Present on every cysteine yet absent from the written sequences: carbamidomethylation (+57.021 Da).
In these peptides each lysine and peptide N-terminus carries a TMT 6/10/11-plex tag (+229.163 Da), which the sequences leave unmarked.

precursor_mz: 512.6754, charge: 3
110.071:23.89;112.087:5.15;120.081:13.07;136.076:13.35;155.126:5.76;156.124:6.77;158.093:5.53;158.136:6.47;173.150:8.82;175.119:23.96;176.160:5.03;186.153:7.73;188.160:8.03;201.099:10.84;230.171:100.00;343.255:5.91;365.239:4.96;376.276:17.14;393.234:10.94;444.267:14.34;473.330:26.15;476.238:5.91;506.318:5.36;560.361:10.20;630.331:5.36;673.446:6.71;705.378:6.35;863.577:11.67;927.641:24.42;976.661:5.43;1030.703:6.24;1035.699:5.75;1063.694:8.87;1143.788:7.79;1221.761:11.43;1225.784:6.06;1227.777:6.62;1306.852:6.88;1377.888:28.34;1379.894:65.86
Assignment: YLKLSPK
Estimated probability: 99%
Modified residues: only the fixed ones
Elemental formula: C65[13C]12H129N12[15N]3O16
Calculated mass: 1535.0055 Da
Intensity explained: 43%
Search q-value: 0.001
Source protein: Chloride intracellular channel protein 4 (CLIC4, Q9Y696)
Location: 104-110
Species: Homo sapiens
Measured neutral mass: 1535.004 Da
Residues the ladder does not order: none
Fragment assignments:
376.28 y(1)
473.33 y(2)
560.36 y(3)
673.45 y(4)
1030.70 y(5)
1143.79 y(6)
393.23 b(1)
506.32 b(2)
863.58 b(3)
976.66 b(4)
1063.69 b(5)
365.24 a(1)
1035.70 a(5)
136.08 imm(Y)
230.17 intact tag

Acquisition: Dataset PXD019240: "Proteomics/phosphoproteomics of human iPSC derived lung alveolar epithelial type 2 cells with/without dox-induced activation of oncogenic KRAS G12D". The origin of the sample is Homo sapiens. Sample conditions: strain: iPSC line with NKX2-1 GFP and SFTPC tdTomato reporters; material: iPSC-derived alveolar epithelial type 2 cells; genotype: doxycycline-inducible KRAS G12D in AAVS1; extract: whole proteome; tmt mix: doxycycline vs vehicle. The digestion used trypsin. Analysis was carried out on Q Exactive HF-X. Where isotope peaks gave a fragment's charge, it was converted to its singly charged m/z.